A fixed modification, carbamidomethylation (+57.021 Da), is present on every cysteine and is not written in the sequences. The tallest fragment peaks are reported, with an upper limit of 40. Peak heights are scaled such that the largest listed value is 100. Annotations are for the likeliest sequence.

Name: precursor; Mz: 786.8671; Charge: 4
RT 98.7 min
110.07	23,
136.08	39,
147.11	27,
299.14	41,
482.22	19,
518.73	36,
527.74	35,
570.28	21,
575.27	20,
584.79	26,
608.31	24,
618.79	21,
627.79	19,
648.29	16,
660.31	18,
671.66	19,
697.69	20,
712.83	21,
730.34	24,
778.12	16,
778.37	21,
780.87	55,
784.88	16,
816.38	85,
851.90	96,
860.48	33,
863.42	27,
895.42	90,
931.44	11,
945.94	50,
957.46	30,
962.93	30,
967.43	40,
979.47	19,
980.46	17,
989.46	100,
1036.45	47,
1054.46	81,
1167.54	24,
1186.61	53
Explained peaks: 989.46 = y19²⁺; 851.90 = y16²⁺; 895.42 = y17²⁺; 816.38 = y15²⁺; 1054.46 = b10; 780.87 = y14²⁺; 945.94 = y18²⁺; 1036.45 = b10-H2O; 967.43 = b9; 518.73 = b10-H2O²⁺; 527.74 = b10²⁺; 957.46 = y19-CH4SO²⁺; 863.42 = y17-CH4SO²⁺; 147.11 = y1; 730.34 = y13²⁺; 608.31 = y11²⁺; 1167.54 = b11; 110.07 = H immonium; 618.79 = b12-H2O²⁺; 712.83 = b14-H2O²⁺; 575.27 = b11-H2O²⁺; 979.47 = y9; 482.22 = b4; 627.79 = b12²⁺; 980.46 = y19-H2O²⁺; 648.29 = b6-H2O
Potential peptides: {"ALCHPSSVDSLSTSAATEDHVSM[Oxidation]GGWAARK": "90%"}
Monoisotopic mass: 3143.4400 Da | Mass error: -0.2 ppm | Cleavages seen: 13 of 29 | Protein: Histidine ammonia-lyase (HAL, P42357) | Residues whose order the peaks leave open: A1-H4, P5-D9, E18-D19, H20-V21, S22-R29

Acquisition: This one is from Homo sapiens. Sample details: method: Q Exactive, LC-MS/MS. Cleavage enzyme: trypsin. The method of fragmentation was HCD.